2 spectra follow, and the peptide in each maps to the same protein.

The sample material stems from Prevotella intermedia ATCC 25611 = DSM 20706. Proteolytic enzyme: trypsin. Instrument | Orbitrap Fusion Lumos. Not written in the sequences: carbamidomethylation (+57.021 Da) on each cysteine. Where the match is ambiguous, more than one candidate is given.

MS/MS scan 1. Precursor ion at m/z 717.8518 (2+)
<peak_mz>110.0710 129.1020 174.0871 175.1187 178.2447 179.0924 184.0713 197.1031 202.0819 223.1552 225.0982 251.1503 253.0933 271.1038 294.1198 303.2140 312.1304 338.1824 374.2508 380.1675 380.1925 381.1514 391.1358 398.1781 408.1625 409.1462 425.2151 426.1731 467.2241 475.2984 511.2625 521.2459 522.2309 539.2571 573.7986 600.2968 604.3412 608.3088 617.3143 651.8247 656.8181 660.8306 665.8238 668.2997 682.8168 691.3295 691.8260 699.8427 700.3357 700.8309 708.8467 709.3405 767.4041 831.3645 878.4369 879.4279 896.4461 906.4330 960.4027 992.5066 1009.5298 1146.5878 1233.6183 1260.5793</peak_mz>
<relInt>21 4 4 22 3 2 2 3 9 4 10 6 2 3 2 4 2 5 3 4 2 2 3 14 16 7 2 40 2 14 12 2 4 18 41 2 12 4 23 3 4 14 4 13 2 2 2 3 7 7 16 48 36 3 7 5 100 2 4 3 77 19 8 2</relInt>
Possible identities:
1. NSSHIEYETAKR (very strong)
Peak identities: 110.0710 = Imm-H | 174.0871 = a2 | 175.1187 = y1 | 184.0713 = b2-H2O | 197.1031 = internal SH-CO | 202.0819 = b2 | 223.1552 = internal HI-CO | 225.0982 = internal SH | 251.1503 = internal HI | 271.1038 = b3-H2O | 294.1198 = internal SSH-H2O | 303.2140 = y2 | 312.1304 = internal SSH | 338.1824 = internal SHI | 374.2508 = y3 | 380.1925 = internal HIE | 398.1781 = a4 | 408.1625 = b4-H2O | 409.1462 = b4-NH3 | 425.2151 = internal SSHI | 426.1731 = b4 | 467.2241 = internal SHIE | 475.2984 = y4 | 511.2625 = a5 | 521.2459 = b5-H2O | 522.2309 = b5-NH3 | 539.2571 = b5 | 573.7986 = y9 2+ | 604.3412 = y5 | 608.3088 = y10-H2O 2+ | 617.3143 = y10 2+ | 651.8247 = y11-H2O 2+ | 660.8306 = y11 2+ | 668.2997 = b6 | 708.8467 = parent-H2O 2+ | 709.3405 = parent-NH3 2+ | 767.4041 = y6 | 831.3645 = b7 | 878.4369 = y7-H2O | 879.4279 = y7-NH3 | 896.4461 = y7 | 960.4027 = b8 | 992.5066 = y8-NH3 | 1009.5298 = y8 | 1146.5878 = y9 | 1233.6183 = y10 | 1260.5793 = b11

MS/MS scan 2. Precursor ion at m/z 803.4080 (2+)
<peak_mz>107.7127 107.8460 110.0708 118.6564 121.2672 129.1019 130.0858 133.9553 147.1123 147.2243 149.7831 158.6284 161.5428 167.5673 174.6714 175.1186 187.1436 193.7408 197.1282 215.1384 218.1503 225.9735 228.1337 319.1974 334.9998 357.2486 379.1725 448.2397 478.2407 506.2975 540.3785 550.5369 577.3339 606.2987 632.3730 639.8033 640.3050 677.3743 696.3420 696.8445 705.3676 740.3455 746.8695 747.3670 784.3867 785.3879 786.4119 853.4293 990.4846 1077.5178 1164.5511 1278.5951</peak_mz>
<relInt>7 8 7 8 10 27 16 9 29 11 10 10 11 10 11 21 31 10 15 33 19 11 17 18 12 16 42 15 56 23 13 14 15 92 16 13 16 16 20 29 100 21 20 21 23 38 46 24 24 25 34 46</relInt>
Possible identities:
1. ITINSSHIEYETAK (very strong)
Peak identities: 110.0708 = Imm-H | 129.1019 = y1-H2O | 130.0858 = y1-NH3 | 147.1123 = y1 | 187.1436 = a2 | 197.1282 = b2-H2O | 215.1384 = b2 | 218.1503 = y2 | 319.1974 = y3 | 448.2397 = y4 | 639.8033 = y11 2+ | 640.3050 = y11 2+ isotope | 696.3420 = y12 2+ | 696.8445 = y12 2+ isotope | 740.3455 = y6 | 746.8695 = y13 2+ | 747.3670 = y13 2+ isotope | 853.4293 = y7 | 990.4846 = y8 | 1077.5178 = y9 | 1164.5511 = y10 | 1278.5951 = y11

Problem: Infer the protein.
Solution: Elongation factor Tu (tuf, A0A2A6EK37).

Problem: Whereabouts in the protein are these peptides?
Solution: ITINSSHIEYETAK (63-76), NSSHIEYETAKR (66-77).

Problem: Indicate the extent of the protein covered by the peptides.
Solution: The peptides include 15 of the 396 residues of the protein (4%).